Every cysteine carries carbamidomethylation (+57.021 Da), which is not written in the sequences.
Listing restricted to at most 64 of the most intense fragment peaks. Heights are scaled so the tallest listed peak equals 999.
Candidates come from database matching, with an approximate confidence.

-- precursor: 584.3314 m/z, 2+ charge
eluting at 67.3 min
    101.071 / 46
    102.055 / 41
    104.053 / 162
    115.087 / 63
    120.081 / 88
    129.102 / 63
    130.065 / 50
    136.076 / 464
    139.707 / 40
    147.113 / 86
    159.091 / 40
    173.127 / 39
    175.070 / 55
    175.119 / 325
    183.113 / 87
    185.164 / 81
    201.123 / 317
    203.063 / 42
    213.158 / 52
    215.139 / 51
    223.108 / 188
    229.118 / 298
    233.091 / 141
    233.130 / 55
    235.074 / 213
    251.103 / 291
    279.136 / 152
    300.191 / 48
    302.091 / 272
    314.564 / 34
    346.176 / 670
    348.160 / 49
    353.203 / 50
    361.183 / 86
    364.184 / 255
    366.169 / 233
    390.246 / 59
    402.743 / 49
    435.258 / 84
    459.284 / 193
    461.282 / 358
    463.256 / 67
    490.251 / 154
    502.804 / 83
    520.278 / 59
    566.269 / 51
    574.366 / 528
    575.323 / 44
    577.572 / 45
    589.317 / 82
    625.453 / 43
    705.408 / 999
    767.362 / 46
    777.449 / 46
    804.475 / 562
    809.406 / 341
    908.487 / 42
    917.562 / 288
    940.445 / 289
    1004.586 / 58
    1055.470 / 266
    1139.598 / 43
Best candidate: YSLVMLASKR, probability 99%
Elemental formula: C52H90N14O14S | Calculated monoisotopic mass: 1166.6482 Da | Precursor error: +0.1 ppm | Taxon: Liquorilactobacillus hordei | Residues whose order the peaks leave open: S8-K9
Explained peaks:
    101.071 / 46 (?)
    102.055 / 41 (?)
    104.053 / 162 (M immonium)
    115.087 / 63 (?)
    120.081 / 88 (?)
    129.102 / 63 (?)
    130.065 / 50 (?)
    136.076 / 464 (Y immonium)
    139.707 / 40 (?)
    147.113 / 86 (?)
    159.091 / 40 (?)
    173.127 / 39 (int. SL-CO)
    175.070 / 55 (?)
    175.119 / 325 (y1)
    183.113 / 87 (int. SL-H2O)
    185.164 / 81 (int. LV-CO)
    201.123 / 317 (int. SL)
    203.063 / 42 (?)
    213.158 / 52 (int. LV)
    215.139 / 51 (?)
    223.108 / 188 (a2)
    229.118 / 298 (?)
    233.091 / 141 (b2-H2O)
    233.130 / 55 (?)
    235.074 / 213 (?)
    251.103 / 291 (b2)
    279.136 / 152 (?)
    300.191 / 48 (int. SLV)
    302.091 / 272 (?)
    314.564 / 34 (?)
    346.176 / 670 (b3-H2O)
    348.160 / 49 (?)
    353.203 / 50 (y6²⁺)
    361.183 / 86 (?)
    364.184 / 255 (b3)
    366.169 / 233 (?)
    390.246 / 59 (y3)
    402.743 / 49 (y7²⁺)
    435.258 / 84 (a4)
    459.284 / 193 (y8²⁺)
    461.282 / 358 (y4)
    463.256 / 67 (b4)
    490.251 / 154 (?)
    502.804 / 83 (y9²⁺)
    520.278 / 59 (?)
    566.269 / 51 (?)
    574.366 / 528 (y5)
    575.323 / 44 (precursor-H2O²⁺)
    577.572 / 45 (?)
    589.317 / 82 (?)
    625.453 / 43 (?)
    705.408 / 999 (y6)
    767.362 / 46 (?)
    777.449 / 46 (?)
    804.475 / 562 (y7)
    809.406 / 341 (?)
    908.487 / 42 (?)
    917.562 / 288 (y8)
    940.445 / 289 (?)
    1004.586 / 58 (y9)
    1055.470 / 266 (?)
    1139.598 / 43 (?)
Further peaks fit a co-eluting peptide: IDMGYVDVEK (2+, m/z 584.78): y1 147.113, b2 229.118, y4 490.251, y5 589.317, y7 809.406, y8 940.445, y9 1055.470

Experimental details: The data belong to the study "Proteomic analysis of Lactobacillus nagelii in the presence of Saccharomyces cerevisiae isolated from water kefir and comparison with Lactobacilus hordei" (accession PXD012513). The sample: organism: Liquorilactobacillus hordei; strain: TMW 1.1822; material: whole culture cells; treatment: none (single culture); time: 10 hour; medium: water kefir medium. Proteins were subjected to digestion with trypsin. MS/MS on Q Exactive HF, fragmentation by HCD.